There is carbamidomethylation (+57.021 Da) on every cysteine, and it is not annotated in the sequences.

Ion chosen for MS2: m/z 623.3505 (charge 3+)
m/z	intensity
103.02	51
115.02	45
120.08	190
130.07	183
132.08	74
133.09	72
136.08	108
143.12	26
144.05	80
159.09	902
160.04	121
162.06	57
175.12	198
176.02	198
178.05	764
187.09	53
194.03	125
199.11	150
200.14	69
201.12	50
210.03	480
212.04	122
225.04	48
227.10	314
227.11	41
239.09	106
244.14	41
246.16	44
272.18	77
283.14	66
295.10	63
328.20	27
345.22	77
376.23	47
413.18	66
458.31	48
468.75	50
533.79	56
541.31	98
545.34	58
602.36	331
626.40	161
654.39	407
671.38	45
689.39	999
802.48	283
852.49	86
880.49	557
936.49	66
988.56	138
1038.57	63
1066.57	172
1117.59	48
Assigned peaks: y1 at 175.12 | y2 at 246.16 | y3 at 345.22 | y4 at 458.31 | y5 at 545.34 | y6 at 602.36 | y7 at 689.39 | y8 at 802.48 | y9 at 988.56 | y10 at 1117.59 | b2 at 244.14 | b5 at 541.31 | b6 at 654.39 | b7++ at 376.23 | b8 at 880.49 | b9 at 1066.57 | b9++ at 533.79 | y3-NH3 at 328.20 | y7-H2O at 671.38 | b2-NH3 at 227.11 | a6 at 626.40 | a8 at 852.49 | a9 at 1038.57 | int PE-CO at 199.11 | int SL at 201.12 | int PE at 227.10 | int PEW at 413.18 | imm. W at 159.09
Match: SRIPSLPEWLSGSIVAR [99%]
Modified residues: none; Formula: C84H138N24O24; Explained intensity: 63%; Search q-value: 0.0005; Order not shown by the fragments: S1-R2, I3-S5

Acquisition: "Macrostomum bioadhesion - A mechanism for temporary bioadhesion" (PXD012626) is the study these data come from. The sample under study is from Macrostomum lignano. The sample: strain: DV1; material: adhesive footprints. Proteins were cut into peptides with trypsin. The peptide ions were fragmented by HCD; the mass spectrometer was Q Exactive.